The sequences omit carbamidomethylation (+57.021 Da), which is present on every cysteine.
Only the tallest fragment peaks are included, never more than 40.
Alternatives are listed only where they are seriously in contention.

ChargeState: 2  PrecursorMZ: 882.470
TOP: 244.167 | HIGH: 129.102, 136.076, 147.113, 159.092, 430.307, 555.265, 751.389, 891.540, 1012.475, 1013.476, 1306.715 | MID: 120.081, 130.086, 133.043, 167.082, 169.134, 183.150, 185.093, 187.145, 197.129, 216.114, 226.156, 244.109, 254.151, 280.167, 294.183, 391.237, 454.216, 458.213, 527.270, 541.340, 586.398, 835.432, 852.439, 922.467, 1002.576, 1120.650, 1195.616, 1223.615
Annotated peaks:
mz,ion
147.113,y1
430.307,y4
586.398,y6
891.540,y9
1120.650,y11
1306.715,y13
129.102,y1-H2O
130.086,y1-NH3
1002.576,y10-NH3
197.129,b2-H2O
254.151,b3-H2O
1013.476,b10-H2O
187.145,a2
244.167,a3
216.114,internal GW-CO
244.109,internal GW
120.081,immonium F
159.092,immonium W
Candidate peptides: {"ITGWGETQGTFGVGLLK": "90%"}
PTMs: none; Molecular formula: C81H126N20O24; Matched intensity: 56%; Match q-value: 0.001; Termini: one end was not made by the enzyme

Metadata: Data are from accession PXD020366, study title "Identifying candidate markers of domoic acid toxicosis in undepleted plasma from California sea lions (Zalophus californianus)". Sample organism: Zalophus californianus. Conditions of this sample: material: plasma, undepleted. Cleaved with trypsin. MS used: Orbitrap Fusion Lumos.